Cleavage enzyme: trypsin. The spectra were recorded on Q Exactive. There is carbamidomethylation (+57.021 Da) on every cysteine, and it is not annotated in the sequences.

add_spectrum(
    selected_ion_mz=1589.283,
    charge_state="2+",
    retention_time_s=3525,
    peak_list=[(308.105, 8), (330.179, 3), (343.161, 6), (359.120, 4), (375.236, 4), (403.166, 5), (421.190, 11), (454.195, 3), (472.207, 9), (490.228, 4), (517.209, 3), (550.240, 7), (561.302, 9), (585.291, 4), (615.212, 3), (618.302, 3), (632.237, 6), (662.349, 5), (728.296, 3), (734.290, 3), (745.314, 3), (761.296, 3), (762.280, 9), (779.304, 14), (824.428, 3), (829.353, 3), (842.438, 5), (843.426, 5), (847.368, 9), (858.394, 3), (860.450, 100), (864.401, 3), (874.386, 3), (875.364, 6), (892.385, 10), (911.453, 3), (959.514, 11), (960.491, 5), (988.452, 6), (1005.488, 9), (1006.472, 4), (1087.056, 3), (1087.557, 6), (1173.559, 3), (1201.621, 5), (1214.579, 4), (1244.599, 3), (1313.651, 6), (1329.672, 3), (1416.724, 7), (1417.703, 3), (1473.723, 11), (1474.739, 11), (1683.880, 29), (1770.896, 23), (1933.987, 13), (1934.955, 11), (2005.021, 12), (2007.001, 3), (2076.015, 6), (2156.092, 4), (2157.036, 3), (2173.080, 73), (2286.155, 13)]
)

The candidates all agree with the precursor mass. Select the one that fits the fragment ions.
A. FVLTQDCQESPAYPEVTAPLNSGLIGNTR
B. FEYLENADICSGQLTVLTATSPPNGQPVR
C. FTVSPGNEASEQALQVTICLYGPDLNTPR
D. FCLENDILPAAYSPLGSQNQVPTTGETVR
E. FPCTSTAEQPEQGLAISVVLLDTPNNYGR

Candidate D, FCLENDILPAAYSPLGSQNQVPTTGETVR. Matched b and y ions: 1 for A, 0 for B, 0 for C, 27 for D and 1 for E.

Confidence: 99%
Assignments: 308.105 = b_2 | 343.161 = internal-NDI | 359.120 = internal-END | 375.236 = y_3 | 403.166 = internal-CLE | 421.190 = b_3 | 472.207 = internal-LEND | 490.228 = internal-PAAYS | 517.209 = internal-CLEN | 550.240 = b_4 | 561.302 = y_5 | 662.349 = y_6 | 761.296 = b_6-H2O | 762.280 = b_6-NH3 | 779.304 = b_6 | 842.438 = y_16++ | 843.426 = y_8-NH3 | 860.450 = y_8 | 874.386 = b_7-H2O | 875.364 = b_7-NH3 | 892.385 = b_7 | 959.514 = y_9 | 988.452 = b_8-NH3 | 1005.488 = b_8 | 1087.056 = y_21++ | 1087.557 = y_10 | 1173.559 = b_10 | 1201.621 = y_11 | 1244.599 = b_11 | 1329.672 = y_12 | 1416.724 = y_13 | 1473.723 = y_14 | 1474.739 = y_14 13C | 1683.880 = y_16 | 1770.896 = y_17 | 1933.987 = y_18 | 2005.021 = y_19 | 2076.015 = y_20 | 2156.092 = y_21-NH3 | 2173.080 = y_21 | 2286.155 = y_22